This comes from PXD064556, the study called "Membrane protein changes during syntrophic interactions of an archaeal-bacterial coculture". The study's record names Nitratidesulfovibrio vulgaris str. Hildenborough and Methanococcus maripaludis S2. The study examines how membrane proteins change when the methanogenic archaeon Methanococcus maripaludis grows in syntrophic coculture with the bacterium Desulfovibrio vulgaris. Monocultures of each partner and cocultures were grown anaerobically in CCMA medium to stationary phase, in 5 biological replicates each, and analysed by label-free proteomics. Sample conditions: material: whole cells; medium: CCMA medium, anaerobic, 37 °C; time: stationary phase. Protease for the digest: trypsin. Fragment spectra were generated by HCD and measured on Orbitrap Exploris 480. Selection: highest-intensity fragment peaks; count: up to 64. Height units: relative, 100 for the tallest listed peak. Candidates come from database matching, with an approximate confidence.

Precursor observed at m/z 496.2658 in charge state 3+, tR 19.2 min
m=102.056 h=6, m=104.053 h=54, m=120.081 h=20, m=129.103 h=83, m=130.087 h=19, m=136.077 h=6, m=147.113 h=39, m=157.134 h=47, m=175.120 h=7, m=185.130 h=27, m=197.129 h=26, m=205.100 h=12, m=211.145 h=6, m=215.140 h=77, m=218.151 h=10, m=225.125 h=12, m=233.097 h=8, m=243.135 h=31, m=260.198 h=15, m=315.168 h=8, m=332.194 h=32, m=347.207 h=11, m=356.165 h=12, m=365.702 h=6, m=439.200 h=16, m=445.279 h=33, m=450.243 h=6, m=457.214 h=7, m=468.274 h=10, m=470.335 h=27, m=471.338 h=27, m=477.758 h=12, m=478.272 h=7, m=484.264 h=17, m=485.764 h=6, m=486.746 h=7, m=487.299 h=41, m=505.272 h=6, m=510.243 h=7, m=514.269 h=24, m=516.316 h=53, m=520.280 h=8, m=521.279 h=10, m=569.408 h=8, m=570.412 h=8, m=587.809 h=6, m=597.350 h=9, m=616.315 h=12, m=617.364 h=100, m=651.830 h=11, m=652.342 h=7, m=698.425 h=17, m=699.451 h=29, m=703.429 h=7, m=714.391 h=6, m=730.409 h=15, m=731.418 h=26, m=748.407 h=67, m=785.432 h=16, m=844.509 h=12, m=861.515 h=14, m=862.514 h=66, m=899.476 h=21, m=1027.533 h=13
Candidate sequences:
- ALAGFGANSTLHTAR, 0.99
PTMs: none
Intensity explained: 19%
Cleavages seen: 11 of 14
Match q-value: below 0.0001
Protein's organism: Nitratidesulfovibrio vulgaris
Observed mass: 1485.776 Da
Stretches of unproven order: A1-L2, S9-T10, T13-A14
Fragment ions:
120.081 → imm F
157.134 → a2
175.120 → y1
185.130 → b2
347.207 → y3
450.243 → y8++
484.264 → y4
485.764 → y9++
505.272 → y10-H2O++
514.269 → y10++
587.809 → y11++
597.350 → y5
616.315 → y12++
651.830 → y13++
785.432 → y7
899.476 → y8
1027.533 → y10
Probably mixed in: ELMTAINAK [z=2] - y1 147.113, y2 218.151, b2 243.135, y3 332.194, y4 445.279, y5 516.316, y6 617.364, y7 748.407